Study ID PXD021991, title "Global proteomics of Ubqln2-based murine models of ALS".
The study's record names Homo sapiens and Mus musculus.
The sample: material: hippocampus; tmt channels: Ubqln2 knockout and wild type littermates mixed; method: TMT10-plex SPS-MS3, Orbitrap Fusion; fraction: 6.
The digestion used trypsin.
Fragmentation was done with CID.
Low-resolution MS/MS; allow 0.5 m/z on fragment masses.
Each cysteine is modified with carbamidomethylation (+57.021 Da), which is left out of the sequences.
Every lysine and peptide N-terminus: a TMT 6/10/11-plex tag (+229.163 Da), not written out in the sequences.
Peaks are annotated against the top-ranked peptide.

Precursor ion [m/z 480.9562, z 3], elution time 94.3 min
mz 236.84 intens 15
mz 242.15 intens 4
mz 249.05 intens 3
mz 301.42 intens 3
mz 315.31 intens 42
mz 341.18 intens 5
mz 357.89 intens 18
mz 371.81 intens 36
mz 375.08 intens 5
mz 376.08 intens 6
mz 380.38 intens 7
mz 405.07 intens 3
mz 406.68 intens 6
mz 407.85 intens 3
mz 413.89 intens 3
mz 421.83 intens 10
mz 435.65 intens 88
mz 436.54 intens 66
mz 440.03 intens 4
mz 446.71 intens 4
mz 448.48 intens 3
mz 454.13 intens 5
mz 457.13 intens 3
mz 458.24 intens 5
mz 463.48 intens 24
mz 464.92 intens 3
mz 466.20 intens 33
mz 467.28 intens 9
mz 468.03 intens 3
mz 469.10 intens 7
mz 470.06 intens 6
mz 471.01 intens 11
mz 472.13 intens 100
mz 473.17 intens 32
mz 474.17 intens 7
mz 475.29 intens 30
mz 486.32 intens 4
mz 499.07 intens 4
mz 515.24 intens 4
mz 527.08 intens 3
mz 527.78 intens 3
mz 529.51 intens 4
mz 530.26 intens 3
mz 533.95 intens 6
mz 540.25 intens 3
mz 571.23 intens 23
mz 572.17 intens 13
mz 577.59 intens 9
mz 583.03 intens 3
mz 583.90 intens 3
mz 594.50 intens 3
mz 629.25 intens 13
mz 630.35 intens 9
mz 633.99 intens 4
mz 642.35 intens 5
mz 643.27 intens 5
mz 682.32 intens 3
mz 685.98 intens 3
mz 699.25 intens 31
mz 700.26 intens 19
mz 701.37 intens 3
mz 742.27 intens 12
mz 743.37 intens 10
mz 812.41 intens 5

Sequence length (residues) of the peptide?
10 residues.

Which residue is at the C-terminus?
Arginine, R.

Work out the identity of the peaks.
315.31 b3++, 371.81 b4++ or y9+++, 375.08 y3, 406.68 y7++, 435.65 b5++, 454.13 y4-H2O, 466.20 b2, 467.28 b2 13C, 472.13 y4, 473.17 y4 13C, 571.23 y5, 629.25 b3, 699.25 y6, 742.27 b4, 812.41 y7

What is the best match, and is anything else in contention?
VHYLQVPLSR - very high, 99%

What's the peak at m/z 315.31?
That peak, m/z 315.31, is b3++: the first 3 residues (VHY), charge 2+.

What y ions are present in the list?
y3, y4, y5, y6 and y7.